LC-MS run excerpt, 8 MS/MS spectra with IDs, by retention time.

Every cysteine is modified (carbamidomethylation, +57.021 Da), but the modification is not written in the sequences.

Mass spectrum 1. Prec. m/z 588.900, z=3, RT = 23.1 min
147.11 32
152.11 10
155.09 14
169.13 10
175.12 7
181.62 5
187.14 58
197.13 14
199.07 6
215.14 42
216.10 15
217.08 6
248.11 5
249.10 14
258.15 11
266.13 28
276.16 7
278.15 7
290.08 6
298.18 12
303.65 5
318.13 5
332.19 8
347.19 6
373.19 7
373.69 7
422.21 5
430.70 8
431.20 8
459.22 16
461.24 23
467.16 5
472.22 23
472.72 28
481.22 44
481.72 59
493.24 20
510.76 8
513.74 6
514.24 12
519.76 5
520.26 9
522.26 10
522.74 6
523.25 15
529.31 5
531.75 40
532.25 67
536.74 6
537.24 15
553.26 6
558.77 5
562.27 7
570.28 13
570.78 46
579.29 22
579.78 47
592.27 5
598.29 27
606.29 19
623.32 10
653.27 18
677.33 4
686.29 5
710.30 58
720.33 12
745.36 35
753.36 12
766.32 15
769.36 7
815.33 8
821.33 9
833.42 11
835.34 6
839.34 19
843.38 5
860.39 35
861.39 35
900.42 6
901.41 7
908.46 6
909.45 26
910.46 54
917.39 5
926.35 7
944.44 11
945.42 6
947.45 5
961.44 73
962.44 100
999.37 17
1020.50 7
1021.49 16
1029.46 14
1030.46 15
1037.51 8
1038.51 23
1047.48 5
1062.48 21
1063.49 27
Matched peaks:
y(1) +K: 147.11
y(2) +M: 278.15
y(5) +GSA: 493.24
y(6) +C: 653.27
y(7) +G: 710.30
y(8) +E: 839.34
y(9) +C: 999.37
b(4): 459.22
b(5) +F: 606.29
b(5)(2+): 303.65
b(6) +C: 766.32
b(7) +C: 926.35
y(8)-H2O: 821.33
Leading candidate: KSQDFCCEGCGSAMK (90%)
Chemical formula: C68H109N21O26S4 | Backbone bonds with an ion: 9 of 14

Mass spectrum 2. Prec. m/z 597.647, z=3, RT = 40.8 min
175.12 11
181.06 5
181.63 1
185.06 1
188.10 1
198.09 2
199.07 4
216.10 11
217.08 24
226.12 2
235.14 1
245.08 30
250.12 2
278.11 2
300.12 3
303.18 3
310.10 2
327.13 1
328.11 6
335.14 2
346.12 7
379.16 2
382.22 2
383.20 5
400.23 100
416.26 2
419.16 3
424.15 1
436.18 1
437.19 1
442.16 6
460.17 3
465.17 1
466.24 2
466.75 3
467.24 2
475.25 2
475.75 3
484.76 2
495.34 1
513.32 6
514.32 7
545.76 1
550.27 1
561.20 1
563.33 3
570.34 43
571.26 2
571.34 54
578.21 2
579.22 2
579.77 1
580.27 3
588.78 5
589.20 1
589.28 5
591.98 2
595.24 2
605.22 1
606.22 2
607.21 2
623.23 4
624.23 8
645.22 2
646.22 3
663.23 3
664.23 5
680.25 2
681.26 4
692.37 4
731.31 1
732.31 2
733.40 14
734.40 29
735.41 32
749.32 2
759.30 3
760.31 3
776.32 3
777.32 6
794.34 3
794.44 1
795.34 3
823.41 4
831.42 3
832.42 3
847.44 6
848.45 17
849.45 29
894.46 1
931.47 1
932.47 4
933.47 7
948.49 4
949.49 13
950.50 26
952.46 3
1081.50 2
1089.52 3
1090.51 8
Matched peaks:
y(1) +R: 175.12
y(2) +Q: 303.18
y(3) +I: 416.26
y(4) +F: 563.33
y(5) +E: 692.37
y(6) +M: 823.41
y(7) +E: 952.46
y(8) +E: 1081.50
b(4): 495.34
b(8)(2+): 484.76
b(8)-H2O(2+): 475.75
parent-NH3(3+): 591.98
Leading candidate: RKPISQEEMEFIQR (90%)
Chemical formula: C77H127N23O24S | Backbone bonds with an ion: 9 of 13 | Protein: 28S ribosomal protein S36, mitochondrial (Kgd4, A0A8C2MFV4)
Looks chimeric with: DETNYGIPQR, charge 2, m/z 596.78; its peaks: b(2) 245.08, b(3) 346.12, y(3) 400.23, b(4) 460.17, y(4) 513.32, y(5) 570.34, b(5) 623.23, b(6) 680.25, y(6) 733.40, y(7) 847.44, y(8) 948.49

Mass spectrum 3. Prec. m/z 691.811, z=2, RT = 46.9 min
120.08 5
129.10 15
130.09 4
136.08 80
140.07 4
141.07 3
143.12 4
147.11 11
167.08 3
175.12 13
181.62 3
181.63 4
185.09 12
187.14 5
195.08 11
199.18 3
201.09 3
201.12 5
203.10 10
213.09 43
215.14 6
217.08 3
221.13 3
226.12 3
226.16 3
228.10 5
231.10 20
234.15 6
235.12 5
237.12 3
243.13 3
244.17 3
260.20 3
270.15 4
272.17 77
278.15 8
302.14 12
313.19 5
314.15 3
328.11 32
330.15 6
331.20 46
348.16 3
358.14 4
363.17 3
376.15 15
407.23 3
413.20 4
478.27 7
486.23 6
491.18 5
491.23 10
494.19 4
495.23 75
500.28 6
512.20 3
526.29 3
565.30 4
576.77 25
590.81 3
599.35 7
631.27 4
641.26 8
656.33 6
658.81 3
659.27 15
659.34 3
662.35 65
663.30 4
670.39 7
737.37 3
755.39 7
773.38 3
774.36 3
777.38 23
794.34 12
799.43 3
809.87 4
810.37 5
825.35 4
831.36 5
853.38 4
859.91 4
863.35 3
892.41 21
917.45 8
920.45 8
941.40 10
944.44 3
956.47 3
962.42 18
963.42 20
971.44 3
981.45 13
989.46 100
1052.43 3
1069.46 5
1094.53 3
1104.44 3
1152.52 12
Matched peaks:
y(1) +K: 147.11
y(2) +S: 234.15
y(3) +P: 331.20
y(4) +F: 478.27
y(5) +S: 565.30
y(6) +P: 662.35
y(7) +D: 777.38
y(8) +D: 892.41
y(9) +P: 989.46
y(9)(2+): 495.23
y(10) +Y: 1152.52
y(10)(2+): 576.77
b(2) +ET: 231.10
y(1)-H2O: 129.10
y(1)-NH3: 130.09
y(3)-H2O: 313.19
y(9)-H2O: 971.44
y(9)-H2O(2+): 486.23
b(2)-H2O: 213.09
b(3)-H2O: 376.15
a(2): 203.10
internal-PS-H2O: 167.08
internal-PS: 185.09
internal-PDD: 328.11
internal-YPDD: 491.18
internal-PDDPS: 512.20
internal-PDDPSF: 659.27
imm F: 120.08
imm Y: 136.08
Leading candidate: ETYPDDPSFPSK (99%)
Chemical formula: C62H87N13O23 | Backbone bonds with an ion: 10 of 11
Looks chimeric with: HPPCQNEVPKETEAVSGTEAVIDPR, charge 4, m/z 690.84; its peaks: y(1) 175.12, b(2) 235.12, y(2) 272.17, y(4) 500.28, y(5) 599.35, y(6) 670.39, y(7) 799.43, b(7) 863.35, b(8) 962.42

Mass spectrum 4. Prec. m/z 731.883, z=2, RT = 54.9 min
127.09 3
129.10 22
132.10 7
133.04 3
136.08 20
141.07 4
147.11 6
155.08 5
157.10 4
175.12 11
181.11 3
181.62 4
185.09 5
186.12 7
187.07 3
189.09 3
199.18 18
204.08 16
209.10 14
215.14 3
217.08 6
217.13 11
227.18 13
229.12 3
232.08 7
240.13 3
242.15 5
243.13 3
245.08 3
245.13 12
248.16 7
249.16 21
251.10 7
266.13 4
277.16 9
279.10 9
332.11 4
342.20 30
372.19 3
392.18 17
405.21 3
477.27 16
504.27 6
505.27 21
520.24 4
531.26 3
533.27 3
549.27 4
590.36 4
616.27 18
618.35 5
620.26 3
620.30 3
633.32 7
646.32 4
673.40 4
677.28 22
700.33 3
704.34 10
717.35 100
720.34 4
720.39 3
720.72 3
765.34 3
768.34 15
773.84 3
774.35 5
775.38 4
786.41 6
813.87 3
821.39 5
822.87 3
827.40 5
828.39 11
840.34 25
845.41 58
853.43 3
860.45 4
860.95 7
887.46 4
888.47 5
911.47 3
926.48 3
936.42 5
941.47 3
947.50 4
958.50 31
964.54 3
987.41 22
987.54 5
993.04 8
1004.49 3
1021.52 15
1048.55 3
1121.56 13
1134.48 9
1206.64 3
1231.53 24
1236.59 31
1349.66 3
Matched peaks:
y(1) +R: 175.12
y(4) +TQE: 533.27
y(5) +S: 620.30
y(6) +P: 717.35
y(7) +Q: 845.41
y(8) +I: 958.50
y(9) +Y: 1121.56
y(10) +D: 1236.59
y(11) +L: 1349.66
b(2) +IL: 227.18
b(3) +D: 342.20
b(4) +Y: 505.27
b(5) +I: 618.35
y(6)-NH3: 700.33
y(7)-H2O: 827.40
y(7)-NH3: 828.39
y(8)-NH3: 941.47
a(2): 199.18
a(4): 477.27
a(5): 590.36
internal-PS-CO: 157.10
internal-PS: 185.09
internal-ST: 189.09
internal-LD: 229.12
internal-IQ: 242.15
internal-YI-CO: 249.16
internal-DY-CO: 251.10
internal-YI: 277.16
internal-DY: 279.10
internal-LDY: 392.18
internal-YIQ: 405.21
internal-DYIQ: 520.24
imm Y: 136.08
Leading candidate: ILDYIQPSTQER (99%)
Chemical formula: C64H103N17O22 | Backbone bonds with an ion: 9 of 11 | Protein: RNA binding motif protein 6 (Rbm6, A0A8C2MIY9)
Looks chimeric with: AHGPGLQGGLVGKPAEFTIDTK, charge 3, m/z 731.73; its peaks: y(1) 147.11, b(2) 209.10, y(2) 248.16, b(3) 266.13, b(9) 775.38, y(7) 853.43, b(10) 888.47, b(11) 987.54, y(9) 1021.52, y(11) 1206.64

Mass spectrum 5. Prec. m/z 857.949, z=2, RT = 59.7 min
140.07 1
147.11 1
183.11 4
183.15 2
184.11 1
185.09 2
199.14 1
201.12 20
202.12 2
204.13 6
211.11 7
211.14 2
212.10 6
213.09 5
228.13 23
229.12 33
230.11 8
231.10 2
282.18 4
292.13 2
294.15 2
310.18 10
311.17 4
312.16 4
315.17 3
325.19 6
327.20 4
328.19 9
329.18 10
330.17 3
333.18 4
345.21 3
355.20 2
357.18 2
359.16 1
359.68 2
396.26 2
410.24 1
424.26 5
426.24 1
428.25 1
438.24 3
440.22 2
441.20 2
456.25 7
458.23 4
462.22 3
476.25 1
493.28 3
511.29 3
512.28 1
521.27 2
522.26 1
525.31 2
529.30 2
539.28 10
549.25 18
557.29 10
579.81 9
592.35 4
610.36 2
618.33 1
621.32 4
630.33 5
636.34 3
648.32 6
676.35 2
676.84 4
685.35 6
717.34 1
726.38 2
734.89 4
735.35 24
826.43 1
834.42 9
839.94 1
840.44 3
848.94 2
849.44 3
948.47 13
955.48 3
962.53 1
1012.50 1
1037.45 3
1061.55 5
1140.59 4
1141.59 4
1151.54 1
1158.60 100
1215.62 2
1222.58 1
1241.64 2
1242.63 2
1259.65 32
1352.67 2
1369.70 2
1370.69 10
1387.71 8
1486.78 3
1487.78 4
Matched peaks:
y(1) +K: 147.11
y(2) +G: 204.13
y(3) +E: 333.18
y(4) +E: 462.22
y(5) +S: 549.25
y(6) +V: 648.32
y(7) +S: 735.35
y(8) +V: 834.42
y(9) +N: 948.47
y(10) +L: 1061.55
y(11) +P: 1158.60
y(11)(2+): 579.81
y(12) +T: 1259.65
y(12)(2+): 630.33
y(13) +Q: 1387.71
y(14) +V: 1486.78
b(2) +EV: 229.12
b(3) +V: 328.19
b(4) +Q: 456.25
b(5) +T: 557.29
y(3)-H2O: 315.17
y(7)-H2O: 717.34
y(11)-H2O: 1140.59
y(12)-H2O: 1241.64
y(12)-NH3: 1242.63
y(12)-H2O(2+): 621.32
y(13)-H2O: 1369.70
y(13)-NH3: 1370.69
y(13)-H2O(2+): 685.35
y(14)-H2O(2+): 734.89
b(2)-H2O: 211.11
b(3)-H2O: 310.18
b(4)-H2O: 438.24
b(5)-H2O: 539.28
b(6)-H2O: 636.34
b(9)-H2O: 962.53
a(2): 201.12
a(4): 428.25
a(5): 529.30
parent-H2O(2+): 848.94
internal-PL-CO: 183.15
internal-VV: 199.14
internal-QT-CO: 202.12
internal-PL: 211.14
internal-QT-H2O: 212.10
internal-VQ: 228.13
internal-QT: 230.11
internal-VQT-H2O: 311.17
internal-PLN: 325.19
internal-VVQ: 327.20
internal-VQT: 329.18
internal-PLNV: 424.26
internal-VQTP: 426.24
internal-PLNVS: 511.29
internal-PLNVSV: 610.36
parent-H2O(2+) isotope: 849.44
y(11)-H2O isotope: 1141.59
y(14) isotope: 1487.78
Leading candidate: EVVQTPLNVSVSEEGK (99%)
Chemical formula: C73H123N19O28 | Backbone bonds with an ion: 14 of 15

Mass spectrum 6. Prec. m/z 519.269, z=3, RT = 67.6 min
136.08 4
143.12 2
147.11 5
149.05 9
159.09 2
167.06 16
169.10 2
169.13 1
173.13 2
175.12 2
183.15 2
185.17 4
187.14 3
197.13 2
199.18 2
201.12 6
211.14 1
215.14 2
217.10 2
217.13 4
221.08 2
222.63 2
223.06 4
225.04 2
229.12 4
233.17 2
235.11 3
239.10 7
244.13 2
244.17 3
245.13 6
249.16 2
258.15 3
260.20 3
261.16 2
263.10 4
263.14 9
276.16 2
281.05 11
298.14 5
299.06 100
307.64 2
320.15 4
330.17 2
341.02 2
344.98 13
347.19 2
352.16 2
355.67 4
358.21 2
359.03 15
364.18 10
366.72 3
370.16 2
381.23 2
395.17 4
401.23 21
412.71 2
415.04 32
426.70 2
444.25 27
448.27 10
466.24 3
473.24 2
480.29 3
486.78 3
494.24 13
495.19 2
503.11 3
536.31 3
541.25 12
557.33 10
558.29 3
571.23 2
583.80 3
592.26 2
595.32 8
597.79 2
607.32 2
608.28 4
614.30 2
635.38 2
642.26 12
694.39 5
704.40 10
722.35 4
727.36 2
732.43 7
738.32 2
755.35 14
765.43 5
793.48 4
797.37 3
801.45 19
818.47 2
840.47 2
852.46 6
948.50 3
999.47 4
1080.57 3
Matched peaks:
y(1) +K: 147.11
y(2) +E: 276.16
y(3) +A: 347.19
y(4) +P: 444.25
y(4)(2+): 222.63
y(5) +L: 557.33
y(6) +F: 704.40
y(7) +P: 801.45
y(7)(2+): 401.23
b(5): 571.23
b(6) +A: 642.26
b(7) +L: 755.35
b(8)(2+) +P: 426.70
b(9) +F: 999.47
y(2)-H2O: 258.15
y(3)-NH3: 330.17
b(7)-NH3: 738.32
internal-PAE: 298.14
internal-LPF: 358.21
Leading candidate: FNGHDALPFLPAEK (99%)
Chemical formula: C73H106N18O20 | Backbone bonds with an ion: 9 of 13

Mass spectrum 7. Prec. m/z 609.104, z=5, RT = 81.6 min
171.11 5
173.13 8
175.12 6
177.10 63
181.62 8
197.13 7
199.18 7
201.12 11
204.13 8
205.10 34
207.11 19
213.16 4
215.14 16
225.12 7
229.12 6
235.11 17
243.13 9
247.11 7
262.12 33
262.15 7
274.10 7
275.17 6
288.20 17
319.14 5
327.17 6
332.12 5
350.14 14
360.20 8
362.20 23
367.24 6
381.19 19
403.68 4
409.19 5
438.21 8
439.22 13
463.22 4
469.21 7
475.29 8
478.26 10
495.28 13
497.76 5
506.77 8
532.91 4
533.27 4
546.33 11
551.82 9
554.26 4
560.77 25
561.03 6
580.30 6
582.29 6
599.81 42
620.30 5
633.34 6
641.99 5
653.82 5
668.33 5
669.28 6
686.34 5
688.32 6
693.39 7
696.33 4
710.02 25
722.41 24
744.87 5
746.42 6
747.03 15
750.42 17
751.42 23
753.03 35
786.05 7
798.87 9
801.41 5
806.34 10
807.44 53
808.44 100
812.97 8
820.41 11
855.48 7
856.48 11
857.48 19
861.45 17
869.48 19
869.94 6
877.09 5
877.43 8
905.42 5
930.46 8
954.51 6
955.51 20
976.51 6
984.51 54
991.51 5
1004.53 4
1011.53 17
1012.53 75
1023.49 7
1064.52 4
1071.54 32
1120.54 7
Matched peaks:
y(1) +R: 175.12
y(2) +S: 262.15
y(4) +YE: 554.26
y(5) +D: 669.28
y(6) +H: 806.34
y(6)(2+): 403.68
y(7) +V: 905.42
y(11)(2+): 688.32
y(12)(2+) +I: 744.87
y(13)(2+) +L: 801.41
y(14)(2+) +H: 869.94
y(14)(3+): 580.30
y(16)(3+) +NA: 641.99
y(18)(2+) +GF: 1064.52
y(18)(3+): 710.02
y(19)(3+) +E: 753.03
y(20)(3+) +V: 786.05
y(23)(3+) +GDT: 877.09
b(2) +EL: 243.13
b(7): 686.34
y(19)-NH3(2+): 1120.54
b(2)-H2O: 225.12
b(7)-H2O: 668.33
a(2): 215.14
Leading candidate: ELGLGDTVEGFNAHLIHGYIVHDYESR (90%)
Chemical formula: C136H201N37O43 | Backbone bonds with an ion: 16 of 26 | Protein: Squalene monooxygenase (Sqle, A0A8C2LVW3)
Looks chimeric with: GFGFGGFAISAGK, charge 2, m/z 608.31; its peaks: y(2) 204.13, b(2) 205.10, b(3) 262.12, y(3) 275.17, y(4) 362.20, b(4) 409.19, y(5) 475.29, y(6) 546.33, y(7) 693.39, y(8) 750.42, y(9) 807.44, y(10) 954.51, y(11) 1011.53

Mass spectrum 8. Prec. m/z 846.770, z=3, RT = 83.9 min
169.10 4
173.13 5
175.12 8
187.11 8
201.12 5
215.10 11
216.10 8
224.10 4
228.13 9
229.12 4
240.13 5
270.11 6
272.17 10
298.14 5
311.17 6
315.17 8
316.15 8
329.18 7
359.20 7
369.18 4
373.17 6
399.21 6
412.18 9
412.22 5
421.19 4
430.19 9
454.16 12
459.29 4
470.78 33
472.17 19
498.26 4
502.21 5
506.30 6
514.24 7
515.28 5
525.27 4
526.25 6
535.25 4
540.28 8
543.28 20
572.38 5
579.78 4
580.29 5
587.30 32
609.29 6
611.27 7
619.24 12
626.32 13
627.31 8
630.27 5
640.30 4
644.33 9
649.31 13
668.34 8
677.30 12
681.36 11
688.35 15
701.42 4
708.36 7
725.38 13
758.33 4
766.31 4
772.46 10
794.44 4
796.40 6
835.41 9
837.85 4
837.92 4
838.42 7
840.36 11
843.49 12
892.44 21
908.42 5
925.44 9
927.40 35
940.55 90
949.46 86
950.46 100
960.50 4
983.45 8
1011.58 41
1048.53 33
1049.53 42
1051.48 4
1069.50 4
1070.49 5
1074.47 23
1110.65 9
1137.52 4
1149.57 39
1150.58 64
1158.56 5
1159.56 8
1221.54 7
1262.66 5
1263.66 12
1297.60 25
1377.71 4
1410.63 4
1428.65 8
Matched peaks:
y(4): 459.29
y(5) +L: 572.38
y(6) +E: 701.42
y(7) +A: 772.46
y(8) +A: 843.49
y(9) +P: 940.55
y(9)(2+): 470.78
y(10) +A: 1011.58
y(10)(2+): 506.30
y(11) +V: 1110.65
b(2) +LN: 228.13
b(3) +S: 315.17
b(4) +P: 412.22
b(5) +Q: 540.28
b(6) +Q: 668.34
b(7) +Q: 796.40
b(8) +E: 925.44
b(10) +GS: 1069.50
b(12) +LD: 1297.60
b(13) +M: 1428.65
b(3)-NH3: 298.14
b(8)-NH3: 908.42
b(10)-H2O: 1051.48
b(13)-H2O: 1410.63
internal-APA: 240.13
internal-APAA: 311.17
internal-PAAE: 369.18
internal-GSLD: 373.17
b(10) isotope: 1070.49
Leading candidate: LNSPQQQEGSLDMVAPAAELQAIK (99%)
Chemical formula: C108H180N30O38S | Backbone bonds with an ion: 17 of 23
Looks chimeric with: DVTNLTVGGFTPMSPR, charge 2, m/z 846.43; its peaks: y(1) 175.12, b(2) 215.10, y(2) 272.17, b(3) 316.15, y(3) 359.20, b(4) 430.19, b(5) 543.28, y(5) 587.30, b(6) 644.33, y(6) 688.35, y(7) 835.41, y(8) 892.44, y(9) 949.46, y(10) 1048.53, y(11) 1149.57, y(12) 1262.66

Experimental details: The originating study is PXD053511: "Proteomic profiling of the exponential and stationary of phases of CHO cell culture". Taxon: Cricetulus griseus. Cells treated briefly with cycloheximide, pelleted, RIPA lysis with sonication, semi-automated SP3 tryptic digestion; nano-LC C18 (50 cm PepMap) 140 min gradient, Orbitrap Eclipse positive-mode DDA with HCD, Orbitrap MS2. Conditions of this sample: strain: CHO-K1GS (non-antibody producing); material: cell pellet; medium: CD FortiCHO with 4 mM L-glutamine; treatment: cycloheximide before harvest; dose: 100 µg/ml for 5 min; time: 96 h (exponential phase). Digestion was done with trypsin. Instrument used: Orbitrap Eclipse. Fragmentation used: HCD.